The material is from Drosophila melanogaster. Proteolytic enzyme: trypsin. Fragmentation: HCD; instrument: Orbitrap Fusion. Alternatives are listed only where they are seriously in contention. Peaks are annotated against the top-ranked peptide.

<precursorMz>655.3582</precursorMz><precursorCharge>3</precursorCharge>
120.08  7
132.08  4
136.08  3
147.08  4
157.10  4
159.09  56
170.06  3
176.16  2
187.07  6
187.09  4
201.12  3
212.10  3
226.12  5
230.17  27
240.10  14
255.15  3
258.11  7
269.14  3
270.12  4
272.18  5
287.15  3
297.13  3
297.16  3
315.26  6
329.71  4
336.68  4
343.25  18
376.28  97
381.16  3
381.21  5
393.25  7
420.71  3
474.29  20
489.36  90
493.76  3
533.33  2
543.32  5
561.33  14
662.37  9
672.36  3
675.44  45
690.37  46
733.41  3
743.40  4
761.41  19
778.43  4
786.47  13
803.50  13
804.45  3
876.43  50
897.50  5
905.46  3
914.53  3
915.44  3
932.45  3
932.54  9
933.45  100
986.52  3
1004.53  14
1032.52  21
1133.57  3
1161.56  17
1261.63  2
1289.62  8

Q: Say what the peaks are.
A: y1 +K(+229.16) = 376.28 | y2 +I = 489.36 | y3 +W = 675.44 | y4 +Q = 803.50 | y5 +E = 932.54 | b1 +(+229.16)-L = 343.25 | b2 +M = 474.29 | b3 +S = 561.33 | b4 +E = 690.37 | b5 +A = 761.41 | b6 +D = 876.43 | b7 +G = 933.45 | b8 +V = 1032.52 | b9 +E = 1161.56 | b10 +Q = 1289.62 | y3-NH3²⁺ = 329.71 | y4-NH3 = 786.47 | y5-H2O = 914.53 | b3-H2O = 543.32 | b4-H2O = 672.36 | b5-H2O = 743.40 | b7-H2O = 915.44 | a1 = 315.26 | a3 = 533.33 | a4 = 662.37 | a5 = 733.41 | a7 = 905.46 | a8 = 1004.53 | a9 = 1133.57 | a10 = 1261.63 | GV internal = 157.10 | AD internal = 187.07 | EQ-H2O internal = 240.10 | EQ internal = 258.11 | Imm-W = 159.09 | intact tag = 230.17

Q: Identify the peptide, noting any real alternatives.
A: (+229.16)-LMSEADGVEQWIK(+229.16) (99%)

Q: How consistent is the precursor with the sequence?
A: A theoretical m/z of 655.3570 puts the error at +1.9 ppm.

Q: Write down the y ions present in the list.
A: y1, y2, y3, y4 and y5.

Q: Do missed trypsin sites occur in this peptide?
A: It has none.